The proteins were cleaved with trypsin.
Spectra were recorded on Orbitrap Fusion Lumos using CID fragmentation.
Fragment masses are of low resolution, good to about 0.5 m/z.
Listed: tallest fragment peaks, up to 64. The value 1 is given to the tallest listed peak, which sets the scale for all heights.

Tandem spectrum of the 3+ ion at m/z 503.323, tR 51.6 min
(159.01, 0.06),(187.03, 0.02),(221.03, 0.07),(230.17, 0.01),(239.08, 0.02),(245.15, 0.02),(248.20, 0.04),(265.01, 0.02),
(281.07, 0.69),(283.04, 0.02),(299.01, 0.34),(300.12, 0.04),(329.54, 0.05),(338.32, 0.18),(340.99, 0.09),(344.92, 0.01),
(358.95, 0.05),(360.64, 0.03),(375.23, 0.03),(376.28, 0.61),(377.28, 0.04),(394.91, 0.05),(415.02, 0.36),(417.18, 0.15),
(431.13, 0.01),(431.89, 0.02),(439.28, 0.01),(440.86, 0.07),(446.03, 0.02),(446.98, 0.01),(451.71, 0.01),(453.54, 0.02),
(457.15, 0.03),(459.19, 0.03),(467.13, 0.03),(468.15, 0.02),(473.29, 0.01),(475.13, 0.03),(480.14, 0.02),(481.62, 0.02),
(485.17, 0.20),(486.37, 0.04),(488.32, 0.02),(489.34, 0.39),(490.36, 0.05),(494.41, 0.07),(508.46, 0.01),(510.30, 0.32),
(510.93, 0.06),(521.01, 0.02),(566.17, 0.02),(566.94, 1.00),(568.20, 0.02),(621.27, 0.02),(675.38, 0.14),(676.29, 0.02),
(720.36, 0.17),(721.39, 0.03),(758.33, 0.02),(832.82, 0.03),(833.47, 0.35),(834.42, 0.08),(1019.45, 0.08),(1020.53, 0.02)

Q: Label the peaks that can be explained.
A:
159.01 immonium W
338.32 y3^2+
360.64 b4^2+
376.28 y1
377.28 y1 isotope
394.91 y4^2+
417.18 b5^2+
489.34 y2
510.30 b6^2+ or y6^2+
566.94 b7^2+
675.38 y3
676.29 y3 isotope
720.36 b4
721.39 b4 isotope
833.47 b5
834.42 b5 isotope
1019.45 b6
1020.53 b6 isotope

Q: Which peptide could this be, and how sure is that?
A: (tmt)-LFMVLWLK(tmt)
Estimated confidence: 0.99

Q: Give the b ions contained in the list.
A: b4, b5, b6 and b7.

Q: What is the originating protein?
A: Chloride intracellular channel protein 1 (CLIC1, O00299), residues 30 to 37.

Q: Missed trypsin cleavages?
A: Missed cleavages: none.